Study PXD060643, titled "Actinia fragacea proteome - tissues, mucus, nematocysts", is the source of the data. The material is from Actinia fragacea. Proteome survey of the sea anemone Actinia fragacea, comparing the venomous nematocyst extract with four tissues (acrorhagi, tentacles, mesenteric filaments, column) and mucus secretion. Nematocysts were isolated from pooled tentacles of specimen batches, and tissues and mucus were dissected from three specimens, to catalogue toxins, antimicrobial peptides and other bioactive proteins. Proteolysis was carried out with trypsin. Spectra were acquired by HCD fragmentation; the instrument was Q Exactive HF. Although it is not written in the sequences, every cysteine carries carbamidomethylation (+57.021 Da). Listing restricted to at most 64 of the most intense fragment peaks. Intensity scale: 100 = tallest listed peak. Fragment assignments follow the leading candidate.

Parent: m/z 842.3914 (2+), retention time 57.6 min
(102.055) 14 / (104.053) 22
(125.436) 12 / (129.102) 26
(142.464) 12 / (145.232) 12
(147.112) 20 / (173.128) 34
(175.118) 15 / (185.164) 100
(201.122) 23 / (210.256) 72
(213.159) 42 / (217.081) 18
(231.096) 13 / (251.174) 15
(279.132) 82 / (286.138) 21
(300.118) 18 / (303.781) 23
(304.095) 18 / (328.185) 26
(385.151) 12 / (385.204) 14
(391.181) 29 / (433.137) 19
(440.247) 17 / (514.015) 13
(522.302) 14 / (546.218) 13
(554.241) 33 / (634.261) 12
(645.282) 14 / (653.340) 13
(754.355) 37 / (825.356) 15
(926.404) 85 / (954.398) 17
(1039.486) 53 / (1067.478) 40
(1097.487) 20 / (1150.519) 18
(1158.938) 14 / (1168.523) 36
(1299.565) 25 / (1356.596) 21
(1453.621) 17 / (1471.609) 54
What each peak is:
- 147.112: y1
- 391.181: y3
- 554.241: y4
- 754.355: y6
- 926.404: y8
- 1039.486: y9
- 1168.523: y10
- 1299.565: y11
- 1356.596: y12
- 1471.609: y13
- 213.159: b2
- 328.185: b3
- 385.204: b4
- 645.282: b6
- 129.102: y1-H2O
- 1150.519: y10-H2O
- 1453.621: y13-H2O
- 185.164: a2
- 173.128: int. SL-CO
- 201.122: int. SL
- 286.138: int. LN(+0.98)G
- 304.095: int. N(+0.98)GM
- 433.137: int. N(+0.98)GME
- 102.055: immonium E
- 104.053: immonium M
Candidate: VLN(+0.98)GMEIGDSLYDEK
Match probability: 0.99
Modified residues: deamidation on N3
Theoretical neutral mass: 1682.7709 Da
Backbone bonds with an ion: 10 of 14
Protein: Phosphoglycerate kinase (LOC116299999, A0A6P8IBD6)